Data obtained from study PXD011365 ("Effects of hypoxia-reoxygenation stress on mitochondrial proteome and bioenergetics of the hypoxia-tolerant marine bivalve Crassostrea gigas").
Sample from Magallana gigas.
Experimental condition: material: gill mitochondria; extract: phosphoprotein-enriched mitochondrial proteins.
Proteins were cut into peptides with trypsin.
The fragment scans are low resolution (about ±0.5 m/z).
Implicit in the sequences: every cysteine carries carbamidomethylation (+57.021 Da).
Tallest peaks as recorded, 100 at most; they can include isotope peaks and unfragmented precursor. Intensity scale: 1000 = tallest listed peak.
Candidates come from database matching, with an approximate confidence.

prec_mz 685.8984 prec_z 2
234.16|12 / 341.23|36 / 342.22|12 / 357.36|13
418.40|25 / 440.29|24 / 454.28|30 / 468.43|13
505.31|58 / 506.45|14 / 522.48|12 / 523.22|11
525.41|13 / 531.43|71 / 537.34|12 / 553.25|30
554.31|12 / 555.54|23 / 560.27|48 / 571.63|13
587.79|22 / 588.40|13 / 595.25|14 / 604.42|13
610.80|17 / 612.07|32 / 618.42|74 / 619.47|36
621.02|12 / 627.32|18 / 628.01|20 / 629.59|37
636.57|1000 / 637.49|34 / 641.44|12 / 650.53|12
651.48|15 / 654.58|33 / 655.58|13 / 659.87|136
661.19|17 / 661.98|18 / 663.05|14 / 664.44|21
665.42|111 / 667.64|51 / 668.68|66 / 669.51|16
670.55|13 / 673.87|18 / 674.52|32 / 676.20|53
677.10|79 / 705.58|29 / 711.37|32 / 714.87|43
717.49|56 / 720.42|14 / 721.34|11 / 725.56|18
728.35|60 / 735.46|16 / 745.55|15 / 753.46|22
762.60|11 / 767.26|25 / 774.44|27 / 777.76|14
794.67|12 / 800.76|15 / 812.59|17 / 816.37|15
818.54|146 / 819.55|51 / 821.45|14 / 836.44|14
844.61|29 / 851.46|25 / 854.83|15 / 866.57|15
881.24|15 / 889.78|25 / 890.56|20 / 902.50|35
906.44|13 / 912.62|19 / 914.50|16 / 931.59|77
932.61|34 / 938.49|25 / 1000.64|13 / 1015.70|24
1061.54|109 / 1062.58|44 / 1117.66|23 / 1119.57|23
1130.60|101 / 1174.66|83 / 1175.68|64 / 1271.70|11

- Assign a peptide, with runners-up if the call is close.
  VPGGEITVLSLASK
Confidence: high

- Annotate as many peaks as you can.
  y(4) 418.40; b(5) 440.29; y(5) 505.31; y(5) M+1 506.45; b(6) 553.25; b(6) M+1 554.31; y(6) 618.42; y(6) M+1 619.47; y(13)(2+) 636.57; p-H2O(2+) 677.10; y(7) 717.49; b(8) 753.46; y(8) 818.54; y(8) M+1 819.55; y(9) 931.59; y(9) M+1 932.61; y(11) 1117.66; b(12)-H2O 1119.57; y(12) 1174.66; y(12) M+1 1175.68

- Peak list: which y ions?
  y4, y5, y6, y7, y8, y9, y11, y12 and y13.

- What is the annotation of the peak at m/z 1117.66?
  m/z 1117.66 is labelled y(11), which refers to the last 11 residues (GEITVLSLASK), charge 1+.